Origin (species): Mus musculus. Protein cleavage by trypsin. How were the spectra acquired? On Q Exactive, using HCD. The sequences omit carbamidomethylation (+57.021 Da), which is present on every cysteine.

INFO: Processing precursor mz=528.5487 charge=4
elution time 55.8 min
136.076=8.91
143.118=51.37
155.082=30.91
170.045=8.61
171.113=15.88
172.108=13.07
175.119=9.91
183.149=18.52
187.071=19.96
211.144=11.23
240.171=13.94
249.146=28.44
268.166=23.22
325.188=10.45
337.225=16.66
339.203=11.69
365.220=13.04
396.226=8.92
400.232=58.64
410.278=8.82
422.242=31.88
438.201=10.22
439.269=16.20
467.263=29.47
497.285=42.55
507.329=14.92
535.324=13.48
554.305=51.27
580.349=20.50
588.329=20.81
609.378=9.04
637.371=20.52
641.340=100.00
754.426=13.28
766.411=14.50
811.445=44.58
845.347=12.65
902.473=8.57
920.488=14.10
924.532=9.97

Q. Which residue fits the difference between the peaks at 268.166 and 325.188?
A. The gap comes to 57.022. The residue that fits is glycine (G), residue mass 57.021.

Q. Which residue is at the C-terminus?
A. R, arginine.

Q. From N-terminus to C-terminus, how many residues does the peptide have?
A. Peptide length = 24 residues.

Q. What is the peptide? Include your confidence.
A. GLPGIAGALGEPGPLGISGPPGAR
Est. probability: 99%

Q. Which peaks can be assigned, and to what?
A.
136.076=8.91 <unassigned>
143.118=51.37 <a2>
155.082=30.91 <int. PG>
170.045=8.61 <unassigned>
171.113=15.88 <b2>
172.108=13.07 <unassigned>
175.119=9.91 <y1>
183.149=18.52 <int. LP-CO>
187.071=19.96 <int. GE>
211.144=11.23 <int. LP>
240.171=13.94 <a3>
249.146=28.44 <y5++>
268.166=23.22 <b3>
325.188=10.45 <b4>
337.225=16.66 <unassigned>
339.203=11.69 <int. PGIA>
365.220=13.04 <int. PGPL>
396.226=8.92 <int. PGIAG>
400.232=58.64 <y4>
410.278=8.82 <unassigned>
422.242=31.88 <int. PGPLG>
438.201=10.22 <unassigned>
439.269=16.20 <unassigned>
467.263=29.47 <int. PGIAGA>
497.285=42.55 <y5>
507.329=14.92 <unassigned>
535.324=13.48 <int. PGPLGI>
554.305=51.27 <y6>
580.349=20.50 <unassigned>
588.329=20.81 <y13++>
609.378=9.04 <a8>
637.371=20.52 <b8>
641.340=100.00 <y7>
754.426=13.28 <y8>
766.411=14.50 <unassigned>
811.445=44.58 <y9>
845.347=12.65 <unassigned>
902.473=8.57 <unassigned>
920.488=14.10 <unassigned>
924.532=9.97 <y10>

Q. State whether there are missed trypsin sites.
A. It has none.

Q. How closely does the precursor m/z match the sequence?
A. The m/z should be 528.5456 in theory, so the error is +5.8 ppm.